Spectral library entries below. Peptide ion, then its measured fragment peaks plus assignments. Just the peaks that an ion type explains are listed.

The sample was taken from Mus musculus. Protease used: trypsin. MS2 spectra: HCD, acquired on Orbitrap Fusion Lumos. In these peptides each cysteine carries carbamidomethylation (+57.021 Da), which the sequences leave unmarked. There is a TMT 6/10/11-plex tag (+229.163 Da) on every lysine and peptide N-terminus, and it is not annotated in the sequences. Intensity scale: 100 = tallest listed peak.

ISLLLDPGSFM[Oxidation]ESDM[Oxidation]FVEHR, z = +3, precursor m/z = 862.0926
120.08 [15] [Imm-F];
155.08 [6] [internal PG];
175.12 [16] [y1];
213.09 [3] [internal DP];
224.10 [8] [internal PGS-H2O];
230.17 [17] [tag ion];
242.11 [8] [internal PGS];
277.09 [3] [internal M[Oxidation]E];
295.15 [3] [y2-NH3];
312.18 [26] [y2];
315.26 [6] [a1];
343.25 [13] [b1];
430.29 [19] [b2];
441.22 [11] [y3];
515.38 [7] [a3];
525.36 [5] [b3-H2O];
540.29 [9] [y4];
543.37 [42] [b3];
628.46 [4] [a4];
656.45 [54] [b4];
687.36 [8] [y5];
769.54 [22] [b5];
770.39 [17] [y6-CH4SO];
834.39 [4] [y6];
884.57 [100] [b6];
885.42 [10] [y7-CH4SO];
972.45 [21] [y8-CH4SO];
1036.45 [6] [y8];
1038.64 [4] [b8];
1101.49 [16] [y9-CH4SO];
1107.66 [7] [b9-H2O];
1125.67 [5] [b9];
1165.49 [4] [y9];
1248.53 [7] [y10-CH4SO]
Match confidence: confident, 99%

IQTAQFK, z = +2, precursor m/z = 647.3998
230.17 [100] [tag ion];
315.26 [29] [a1];
343.25 [31] [b1];
376.28 [39] [y1];
443.32 [5] [a2];
471.31 [29] [b2];
523.34 [26] [y2];
544.37 [8] [a3];
572.36 [18] [b3];
615.40 [15] [a4];
625.39 [9] [b4-H2O];
634.38 [6] [y3-NH3];
638.40 [4] [p-H2O²⁺];
638.89 [8] [p-NH3²⁺];
643.40 [20] [b4];
651.40 [20] [y3];
722.44 [23] [y4];
743.46 [7] [a5];
771.46 [30] [b5];
823.49 [29] [y5];
890.53 [5] [a6];
918.52 [11] [b6];
933.53 [5] [y6-H2O];
934.52 [13] [y6-NH3];
951.55 [39] [y6]
Match confidence: confident, 99%

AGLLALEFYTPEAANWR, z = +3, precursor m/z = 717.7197
120.08 [34] [Imm-F];
136.08 [22] [Imm-Y];
158.09 [2] [y1-NH3];
159.09 [2] [Imm-W];
175.12 [7] [y1];
199.11 [6] [internal TP];
227.10 [6] [internal PE];
230.17 [5] [tag ion];
237.12 [2] [internal YT-CO];
243.13 [4] [internal LE];
265.12 [4] [internal YT];
283.14 [5] [internal FY-CO];
298.14 [7] [internal PEA];
301.21 [3] [b1];
311.14 [2] [internal FY];
344.17 [3] [y2-NH3];
358.23 [5] [b2];
361.20 [4] [y2];
369.18 [4] [internal PEAA];
422.21 [5] [y7²⁺];
443.32 [7] [a3];
458.21 [4] [y3-NH3];
471.31 [26] [b3];
475.24 [4] [y3];
483.22 [2] [internal PEAAN];
546.28 [7] [y4];
556.40 [4] [a4];
584.40 [48] [b4];
617.32 [28] [y5];
627.44 [5] [a5];
655.43 [100] [b5];
669.30 [2] [internal PEAANW];
728.35 [3] [y6-H2O];
740.52 [5] [a6];
746.36 [18] [y6];
768.52 [42] [b6];
825.40 [2] [y7-H2O];
826.38 [6] [y7-NH3];
843.41 [76] [y7];
869.56 [9] [a7];
897.56 [77] [b7];
944.46 [22] [y8];
1016.63 [5] [a8];
1044.63 [18] [b8];
1089.51 [4] [y9-H2O];
1107.52 [18] [y9];
1236.58 [3] [y10-H2O];
1254.59 [8] [y10];
1383.63 [3] [y11]
Match confidence: confident, 99%